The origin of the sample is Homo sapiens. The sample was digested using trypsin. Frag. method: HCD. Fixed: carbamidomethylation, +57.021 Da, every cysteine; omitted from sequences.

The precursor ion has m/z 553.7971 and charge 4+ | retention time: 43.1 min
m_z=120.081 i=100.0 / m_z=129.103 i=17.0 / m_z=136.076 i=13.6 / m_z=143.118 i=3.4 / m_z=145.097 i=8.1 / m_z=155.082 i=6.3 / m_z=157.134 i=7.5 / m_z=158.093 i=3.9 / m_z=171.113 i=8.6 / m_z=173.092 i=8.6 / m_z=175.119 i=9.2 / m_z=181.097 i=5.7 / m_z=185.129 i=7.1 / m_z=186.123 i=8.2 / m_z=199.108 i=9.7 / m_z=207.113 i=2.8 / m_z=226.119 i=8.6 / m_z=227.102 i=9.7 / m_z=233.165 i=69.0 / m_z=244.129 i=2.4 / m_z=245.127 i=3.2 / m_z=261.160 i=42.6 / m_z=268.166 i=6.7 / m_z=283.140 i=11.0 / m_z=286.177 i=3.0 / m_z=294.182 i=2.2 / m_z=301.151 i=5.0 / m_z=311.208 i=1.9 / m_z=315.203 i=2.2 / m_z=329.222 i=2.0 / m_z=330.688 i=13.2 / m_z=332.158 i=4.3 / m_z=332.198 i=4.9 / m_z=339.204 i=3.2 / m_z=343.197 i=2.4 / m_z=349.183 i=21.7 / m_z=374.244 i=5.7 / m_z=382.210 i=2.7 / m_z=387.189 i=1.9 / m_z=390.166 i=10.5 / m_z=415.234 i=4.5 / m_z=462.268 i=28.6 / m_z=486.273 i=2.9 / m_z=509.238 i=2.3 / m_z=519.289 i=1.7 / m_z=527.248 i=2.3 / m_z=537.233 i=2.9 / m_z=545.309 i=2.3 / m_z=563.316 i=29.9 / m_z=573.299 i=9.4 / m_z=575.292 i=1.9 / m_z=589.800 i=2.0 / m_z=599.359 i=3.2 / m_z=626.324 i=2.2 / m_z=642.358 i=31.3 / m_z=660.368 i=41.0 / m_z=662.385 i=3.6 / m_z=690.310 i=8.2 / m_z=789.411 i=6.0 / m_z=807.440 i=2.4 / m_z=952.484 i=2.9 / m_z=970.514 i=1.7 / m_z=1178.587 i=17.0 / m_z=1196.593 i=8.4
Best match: LFIATAVDGKPEYFPTISSR, confident
PTMs: none
Molecular formula: C103H158N24O30
Precursor mass error: +0.8 ppm
Share of listed intensity explained: 87%
Bond coverage: 9 of 19
Protein match: Plexin-A4 (PLXNA4, Q9HCM2)
Protein positions: 183-202
Protein's organism: Homo sapiens
Order taken from the database: L1-F2, A4-K10, P11-Y13
Marked peaks:
120.081,imm F
136.076,imm Y
143.118,internal AV-CO
145.097,internal AT-CO
155.082,internal AT-H2O
157.134,internal IA-CO
158.093,y1-NH3
171.113,internal AV
173.092,internal AT
175.119,y1
181.097,internal PT-H2O
185.129,internal IA
186.123,internal GK
199.108,internal PT
226.119,internal ATA-H2O
227.102,internal PE
233.165,a2
244.129,internal ATA
245.127,y2-NH3
261.160,b2
268.166,internal IAT-H2O
286.177,internal IAT
301.151,internal DGK
330.688,y6++
332.158,y3-NH3
332.198,internal FIA
343.197,internal ATAV
349.183,y3
374.244,b3
387.189,internal TAVD
390.166,internal PEY
462.268,y4
509.238,internal YFPT
537.233,internal PEYF
545.309,y5-H2O
563.316,y5
589.800,y10-H2O++
599.359,b6-H2O
642.358,y6-H2O
660.368,y6
807.440,y7
952.484,y8-H2O
1178.587,y10-H2O
1196.593,y10